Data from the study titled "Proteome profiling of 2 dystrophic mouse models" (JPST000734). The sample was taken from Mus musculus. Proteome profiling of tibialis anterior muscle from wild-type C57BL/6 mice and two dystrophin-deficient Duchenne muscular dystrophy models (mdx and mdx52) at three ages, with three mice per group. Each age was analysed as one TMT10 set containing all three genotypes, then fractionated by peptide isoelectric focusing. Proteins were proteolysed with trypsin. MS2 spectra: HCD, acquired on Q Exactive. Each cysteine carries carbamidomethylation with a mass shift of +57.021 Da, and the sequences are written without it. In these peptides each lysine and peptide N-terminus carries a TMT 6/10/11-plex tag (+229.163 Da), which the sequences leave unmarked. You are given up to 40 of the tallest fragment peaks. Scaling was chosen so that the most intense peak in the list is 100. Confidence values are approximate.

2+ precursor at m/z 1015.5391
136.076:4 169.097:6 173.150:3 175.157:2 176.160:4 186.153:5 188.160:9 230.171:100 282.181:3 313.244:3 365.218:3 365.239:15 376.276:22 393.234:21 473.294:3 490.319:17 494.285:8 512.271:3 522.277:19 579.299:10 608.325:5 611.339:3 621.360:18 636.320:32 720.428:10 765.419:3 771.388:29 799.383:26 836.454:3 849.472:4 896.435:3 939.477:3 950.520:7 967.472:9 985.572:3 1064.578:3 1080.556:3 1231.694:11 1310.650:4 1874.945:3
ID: YEGGYPALTEVMNK
Conf.: very strong
Modifications: only the fixed ones | Monoisotopic mass: 2029.0596 Da | Error: +2.0 ppm | Matched intensity: 90% | Backbone bonds with an ion: 13 of 13 | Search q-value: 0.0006 | Protein: Protein NipSnap homolog 2 (Nipsnap2, O55126) | Measured neutral mass: 2029.064 Da
Peak labels: 376.276 (y1), 490.319 (y2), 621.360 (y3), 720.428 (y4), 849.472 (y5), 950.520 (y6), 1231.694 (y9), 393.234 (b1), 522.277 (b2), 579.299 (b3), 636.320 (b4), 799.383 (b5), 896.435 (b6), 967.472 (b7), 1080.556 (b8), 1310.650 (b10), 473.294 (y2-NH3), 365.239 (a1), 494.285 (a2), 608.325 (a4), 771.388 (a5), 939.477 (a7), 169.097 (internal-PA), 282.181 (internal-PAL), 512.271 (internal-PALTE), 611.339 (internal-PALTEV), 136.076 (Imm-Y), 230.171 (intact tag)